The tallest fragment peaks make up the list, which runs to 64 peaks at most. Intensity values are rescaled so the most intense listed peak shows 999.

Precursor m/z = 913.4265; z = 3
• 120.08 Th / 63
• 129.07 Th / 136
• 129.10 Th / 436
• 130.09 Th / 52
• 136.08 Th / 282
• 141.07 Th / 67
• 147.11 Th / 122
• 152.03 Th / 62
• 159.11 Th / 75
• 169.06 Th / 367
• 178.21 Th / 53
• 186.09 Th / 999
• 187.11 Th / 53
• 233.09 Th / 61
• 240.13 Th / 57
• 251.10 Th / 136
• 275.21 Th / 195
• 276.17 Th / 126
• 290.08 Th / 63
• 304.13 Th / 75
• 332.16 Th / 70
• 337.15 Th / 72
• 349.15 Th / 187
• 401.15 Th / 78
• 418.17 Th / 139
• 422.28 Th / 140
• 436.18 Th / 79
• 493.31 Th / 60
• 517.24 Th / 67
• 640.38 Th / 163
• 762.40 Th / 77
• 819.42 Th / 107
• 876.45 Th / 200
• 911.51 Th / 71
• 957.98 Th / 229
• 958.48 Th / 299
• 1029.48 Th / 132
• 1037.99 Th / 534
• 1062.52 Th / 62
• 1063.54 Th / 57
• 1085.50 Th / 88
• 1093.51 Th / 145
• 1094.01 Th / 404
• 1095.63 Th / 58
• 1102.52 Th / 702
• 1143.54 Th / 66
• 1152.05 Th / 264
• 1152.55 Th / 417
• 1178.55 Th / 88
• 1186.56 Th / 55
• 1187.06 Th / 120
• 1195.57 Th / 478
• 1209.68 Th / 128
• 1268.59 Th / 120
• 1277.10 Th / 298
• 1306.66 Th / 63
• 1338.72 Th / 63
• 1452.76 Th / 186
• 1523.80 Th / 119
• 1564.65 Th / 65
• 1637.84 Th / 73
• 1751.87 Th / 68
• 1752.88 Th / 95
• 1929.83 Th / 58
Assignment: GQYSVEC[Carbamidomethyl]YNNANENALRDFAFKK, probability 99%
Elemental formula: C119H176N34O39S
Intensity explained: 88%
Cleavages seen: 19 of 22
Residues whose order the peaks leave open: G1-Q2, A15-L16, R17-D18
Peak annotations:
* 120.08 = imm F
* 129.10 = y1-H2O
* 130.09 = y1-NH3
* 136.08 = imm Y
* 147.11 = y1
* 159.11 = int. SV-CO
* 169.06 = b2-NH3
* 186.09 = b2
* 187.11 = int. SV
* 233.09 = int. YS-H2O
* 251.10 = int. YS
* 275.21 = y2
* 276.17 = int. FK
* 290.08 = int. EC[Carbamidomethyl]
* 349.15 = b3
* 418.17 = b4-H2O
* 422.28 = y3
* 436.18 = b4
* 493.31 = y4
* 517.24 = b5-H2O
* 640.38 = y5
* 762.40 = y13²⁺
* 819.42 = y14²⁺
* 876.45 = y15²⁺
* 911.51 = y7
* 957.98 = y16²⁺
* 958.48 = y16²⁺ isotope
* 1029.48 = y17-NH3²⁺
* 1037.99 = y17²⁺
* 1093.51 = y18-H2O²⁺
* 1094.01 = y18-NH3²⁺
* 1095.63 = y9
* 1102.52 = y18²⁺
* 1143.54 = y19-NH3²⁺
* 1152.05 = y19²⁺
* 1152.55 = y19²⁺ isotope
* 1186.56 = y20-H2O²⁺
* 1187.06 = y20-NH3²⁺
* 1195.57 = y20²⁺
* 1209.68 = y10
* 1268.59 = y21-NH3²⁺
* 1277.10 = y21²⁺
* 1338.72 = y11
* 1452.76 = y12
* 1523.80 = y13
* 1637.84 = y14

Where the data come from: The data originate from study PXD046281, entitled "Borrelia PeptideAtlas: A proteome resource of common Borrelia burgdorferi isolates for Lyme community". The sample is from Borreliella burgdorferi. Conditions of this sample: run type: fraction series; strain: B31-5A4; extract: total proteome, high pH reversed-phase fractionation; fraction: fraction 7.